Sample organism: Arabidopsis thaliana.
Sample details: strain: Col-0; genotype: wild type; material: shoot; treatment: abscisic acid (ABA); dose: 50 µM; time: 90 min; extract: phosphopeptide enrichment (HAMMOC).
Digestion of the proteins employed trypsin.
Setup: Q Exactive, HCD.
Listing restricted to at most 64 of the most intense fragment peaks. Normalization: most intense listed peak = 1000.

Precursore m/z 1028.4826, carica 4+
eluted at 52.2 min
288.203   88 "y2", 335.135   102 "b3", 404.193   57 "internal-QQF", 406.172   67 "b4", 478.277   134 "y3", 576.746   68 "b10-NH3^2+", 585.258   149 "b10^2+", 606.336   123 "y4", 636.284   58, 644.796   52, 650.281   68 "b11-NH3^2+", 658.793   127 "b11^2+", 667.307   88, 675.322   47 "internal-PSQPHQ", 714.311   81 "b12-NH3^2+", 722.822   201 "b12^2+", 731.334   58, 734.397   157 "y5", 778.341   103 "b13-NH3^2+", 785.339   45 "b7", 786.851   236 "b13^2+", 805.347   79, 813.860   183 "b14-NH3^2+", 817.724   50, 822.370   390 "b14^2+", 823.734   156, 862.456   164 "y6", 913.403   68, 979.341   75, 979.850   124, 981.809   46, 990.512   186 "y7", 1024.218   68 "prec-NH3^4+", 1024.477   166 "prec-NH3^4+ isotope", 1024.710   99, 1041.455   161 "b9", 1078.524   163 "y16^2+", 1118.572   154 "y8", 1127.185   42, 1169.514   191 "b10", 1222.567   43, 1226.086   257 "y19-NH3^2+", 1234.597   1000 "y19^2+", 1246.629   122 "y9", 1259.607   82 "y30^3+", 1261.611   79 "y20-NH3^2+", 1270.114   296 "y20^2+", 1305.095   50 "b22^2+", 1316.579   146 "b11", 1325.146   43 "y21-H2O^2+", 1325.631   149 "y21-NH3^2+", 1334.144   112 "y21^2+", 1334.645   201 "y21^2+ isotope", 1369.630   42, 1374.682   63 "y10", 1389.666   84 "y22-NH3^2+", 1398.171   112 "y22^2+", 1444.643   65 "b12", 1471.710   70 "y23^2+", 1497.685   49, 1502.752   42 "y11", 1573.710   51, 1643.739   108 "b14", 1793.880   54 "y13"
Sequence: GNYAQNHQQQFQQAPSQPHQYQQQQQQQQQW(kyn)LR
Match probability: 90%
Modifications: oxidation to kynurenine on W31; Explained intensity: 85%; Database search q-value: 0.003; Order taken from the database: G1-Y3, Q5-H7, P15-Q17, P18-Q20, Y21-Q22, L32-R33